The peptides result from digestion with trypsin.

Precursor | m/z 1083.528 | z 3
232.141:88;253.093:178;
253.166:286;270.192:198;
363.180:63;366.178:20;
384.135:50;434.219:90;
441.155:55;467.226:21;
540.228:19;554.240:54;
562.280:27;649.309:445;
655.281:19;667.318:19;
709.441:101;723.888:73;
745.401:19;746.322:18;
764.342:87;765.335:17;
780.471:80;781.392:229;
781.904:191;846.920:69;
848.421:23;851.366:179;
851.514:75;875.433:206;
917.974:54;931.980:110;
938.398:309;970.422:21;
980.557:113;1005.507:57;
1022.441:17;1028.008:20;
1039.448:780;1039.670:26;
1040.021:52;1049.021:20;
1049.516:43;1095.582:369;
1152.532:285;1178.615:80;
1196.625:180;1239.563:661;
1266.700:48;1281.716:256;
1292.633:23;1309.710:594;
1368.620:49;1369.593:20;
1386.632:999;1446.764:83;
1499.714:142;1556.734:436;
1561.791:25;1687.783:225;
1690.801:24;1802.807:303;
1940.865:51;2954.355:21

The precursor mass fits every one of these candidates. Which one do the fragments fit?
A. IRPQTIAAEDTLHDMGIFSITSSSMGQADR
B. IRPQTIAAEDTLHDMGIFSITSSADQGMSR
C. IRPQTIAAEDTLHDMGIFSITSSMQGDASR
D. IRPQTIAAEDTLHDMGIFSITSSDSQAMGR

The answer is D, IRPQTIAAEDTLHDMGIFSITSSDSQAMGR. Matches among the b and y ions: 29 for A, 29 for B, 29 for C and 34 for D.

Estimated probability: 99%
Ion assignments:
y2	232.141
HD internal	253.093
b2-NH3	253.166
b2	270.192
y3	363.180
LHD internal	366.178
HDM internal	384.135
y4	434.219
HDMG internal	441.155
DTLH internal	467.226
y5	562.280
y6	649.309
b6	709.441
b13++	723.888
y7-H2O	746.322
y7	764.342
b7	780.471
b14++	781.392
b15++	846.920
y8	851.366
b8	851.514
b16++	875.433
b17++	931.980
y9	938.398
y18++	970.422
b9	980.557
b18++	1005.507
y10	1039.448
b19-H2O++	1040.021
b19++	1049.021
b19++ isotope	1049.516
b10	1095.582
y11	1152.532
b11-H2O	1178.615
b11	1196.625
y12	1239.563
a12	1281.716
b12	1309.710
y13-H2O	1368.620
y13-NH3	1369.593
y13	1386.632
b13	1446.764
y14	1499.714
y15	1556.734
b14	1561.791
y16	1687.783
y17	1802.807